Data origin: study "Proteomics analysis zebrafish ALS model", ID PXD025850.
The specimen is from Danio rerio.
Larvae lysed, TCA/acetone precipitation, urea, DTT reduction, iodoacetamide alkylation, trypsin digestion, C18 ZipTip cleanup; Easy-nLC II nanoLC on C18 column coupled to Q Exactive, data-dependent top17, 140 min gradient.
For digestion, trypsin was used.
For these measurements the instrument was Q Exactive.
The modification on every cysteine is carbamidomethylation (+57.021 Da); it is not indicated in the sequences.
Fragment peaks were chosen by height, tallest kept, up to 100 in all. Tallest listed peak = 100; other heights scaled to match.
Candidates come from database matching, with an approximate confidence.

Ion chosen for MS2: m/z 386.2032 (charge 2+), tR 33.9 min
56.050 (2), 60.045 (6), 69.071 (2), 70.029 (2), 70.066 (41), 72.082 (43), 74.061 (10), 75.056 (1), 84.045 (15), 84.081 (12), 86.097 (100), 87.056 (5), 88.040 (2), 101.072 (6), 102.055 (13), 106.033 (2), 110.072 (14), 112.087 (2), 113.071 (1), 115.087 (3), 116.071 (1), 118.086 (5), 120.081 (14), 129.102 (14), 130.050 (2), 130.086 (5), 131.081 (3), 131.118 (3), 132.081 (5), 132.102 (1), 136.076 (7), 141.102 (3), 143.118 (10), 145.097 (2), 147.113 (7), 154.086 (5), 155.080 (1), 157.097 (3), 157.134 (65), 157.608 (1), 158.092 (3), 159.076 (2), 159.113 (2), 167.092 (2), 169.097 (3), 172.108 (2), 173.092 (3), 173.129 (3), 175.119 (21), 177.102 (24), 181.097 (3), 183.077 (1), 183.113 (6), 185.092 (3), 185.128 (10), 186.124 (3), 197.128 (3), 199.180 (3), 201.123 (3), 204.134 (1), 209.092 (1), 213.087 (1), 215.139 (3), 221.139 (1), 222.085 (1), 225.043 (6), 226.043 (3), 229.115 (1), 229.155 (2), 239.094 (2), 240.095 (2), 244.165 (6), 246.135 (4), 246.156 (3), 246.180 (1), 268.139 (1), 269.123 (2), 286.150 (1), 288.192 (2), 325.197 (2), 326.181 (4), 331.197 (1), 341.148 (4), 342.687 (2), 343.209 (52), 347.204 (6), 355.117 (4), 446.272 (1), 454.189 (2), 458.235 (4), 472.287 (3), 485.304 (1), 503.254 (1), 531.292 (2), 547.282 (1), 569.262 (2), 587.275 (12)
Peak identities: 70.07 [P immonium]; 84.05 [E-H2O immonium]; 86.10 [L/I immonium]; 88.04 [D immonium]; 102.06 [E immonium]; 112.09 [R-NH3 immonium]; 141.10 [internal PA-CO]; 157.13 [a2]; 158.09 [y1-NH3]; 169.10 [internal PA]; 175.12 [y1]; 185.09 [internal DP-CO]; 185.13 [b2]; 213.09 [internal DP]; 246.16 [y2]; 325.20 [y3-H2O]; 326.18 [y3-NH3]; 343.21 [y3]; 458.24 [y4]; 569.26 [y5-H2O]; 587.28 [y5]
Match: AIEDPAR, 95%
Formula: C32H54N10O12
Bonds covered: 5 of 6
Source protein: Echinoderm microtubule-associated protein-like 2 (eml2, Q4KMH7)
Measured neutral mass: 770.392 Da